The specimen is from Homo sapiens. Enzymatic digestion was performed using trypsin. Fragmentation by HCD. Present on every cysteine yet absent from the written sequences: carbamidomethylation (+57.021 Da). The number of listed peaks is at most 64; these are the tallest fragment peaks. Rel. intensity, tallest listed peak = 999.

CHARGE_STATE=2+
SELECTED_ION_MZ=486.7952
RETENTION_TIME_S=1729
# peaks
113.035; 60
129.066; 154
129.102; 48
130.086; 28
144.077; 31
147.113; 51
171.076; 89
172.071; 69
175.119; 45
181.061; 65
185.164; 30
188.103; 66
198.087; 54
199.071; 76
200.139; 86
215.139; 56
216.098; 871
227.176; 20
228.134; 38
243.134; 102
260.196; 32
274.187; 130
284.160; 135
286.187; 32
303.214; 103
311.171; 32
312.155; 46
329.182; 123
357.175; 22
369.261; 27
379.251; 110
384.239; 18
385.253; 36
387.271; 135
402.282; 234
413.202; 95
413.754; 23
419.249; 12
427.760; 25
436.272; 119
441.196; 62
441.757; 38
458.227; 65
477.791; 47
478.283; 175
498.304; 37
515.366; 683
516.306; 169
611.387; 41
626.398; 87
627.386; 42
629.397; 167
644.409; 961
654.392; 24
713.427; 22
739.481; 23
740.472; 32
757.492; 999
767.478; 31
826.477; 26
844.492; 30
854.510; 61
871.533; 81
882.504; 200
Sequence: TNLEIVRK [0.99]
Backbone bonds with an ion: 7 of 7
Protein match: Beta-1,3-galactosyl-O-glycosyl-glycoprotein beta-1,6-N-acetylglucosaminyltransferase (GCNT1, Q02742)
Residues: 225-232
Organism: Homo sapiens
Order not fixed by the main ion series: none
Interpreted peaks: y6+ 757.492; y5+ 644.409; b2+ 216.098; y4+ 515.366; y3+ 402.282; precursor-NH3++ 478.283; b3+ 329.182; y7++ 436.272; y6++ 379.251; y2+ 303.214; internal LE 243.134; y5-H2O+ 626.398; internal NL-CO 200.139; y7+ 871.533; b2-NH3+ 199.071; a2+ 188.103; b4+ 458.227; b4-NH3+ 441.196; y7-NH3+ 854.510; internal LE-CO 215.139; b2-H2O+ 198.087; y1+ 147.113; y1-H2O+ 129.102; precursor-H2O++ 477.791; b3-NH3+ 312.155; y5-NH3+ 627.386; internal NL 228.134; internal EIVR 498.304; y3-NH3+ 385.253; y2-NH3+ 286.187; y6-NH3+ 740.472; b3-H2O+ 311.171; y1-NH3+ 130.086; internal IVR 369.261; b7+ 826.477; y7-NH3++ 427.760; y6-H2O+ 739.481; internal NLE 357.175